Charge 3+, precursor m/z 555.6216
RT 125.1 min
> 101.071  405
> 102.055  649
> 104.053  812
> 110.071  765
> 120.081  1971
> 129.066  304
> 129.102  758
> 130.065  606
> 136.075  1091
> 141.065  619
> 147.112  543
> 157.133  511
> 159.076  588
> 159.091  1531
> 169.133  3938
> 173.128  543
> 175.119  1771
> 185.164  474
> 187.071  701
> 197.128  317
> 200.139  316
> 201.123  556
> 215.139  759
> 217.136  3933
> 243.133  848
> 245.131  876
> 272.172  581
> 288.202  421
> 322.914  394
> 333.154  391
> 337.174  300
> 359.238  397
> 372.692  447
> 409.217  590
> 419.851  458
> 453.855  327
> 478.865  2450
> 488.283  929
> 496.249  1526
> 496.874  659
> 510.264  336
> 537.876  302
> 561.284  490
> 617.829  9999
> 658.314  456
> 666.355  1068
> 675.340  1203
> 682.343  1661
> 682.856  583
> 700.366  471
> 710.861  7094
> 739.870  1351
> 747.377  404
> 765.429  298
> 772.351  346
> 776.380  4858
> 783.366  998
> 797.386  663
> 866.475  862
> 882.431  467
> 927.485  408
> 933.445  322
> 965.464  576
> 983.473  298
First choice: IMADIRAQYDELAR - 0.90
Chemical formula: C71H117N21O23S
Theoretical neutral mass: 1663.8352 Da
Precursor error: +4.7 ppm
Source protein: Keratin, type I cytoskeletal 18 (KRT18, P05783)
Location: 248-261
Organism: Homo sapiens
Neutral mass: 1663.843 Da
Interpreted peaks: Q immonium 101.07, E immonium 102.06, M immonium 104.05, Y immonium 136.08, internal AD-CO 159.08, y1 175.12, internal AD 187.07, internal EL-CO 215.14, a2 217.14, internal EL 243.13, b2 245.13, y3 359.24, y4 488.28, y9^2 561.28, y10^2 617.83, y11^2 675.34, y12^2 710.86, y13^2 776.38, y8 965.46

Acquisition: The analysed material came from Homo sapiens. The sample: material: colorectal tissue, microdissected cells (FFPE); clinical group: cancer. The protease used was trypsin. The fragments were produced by HCD.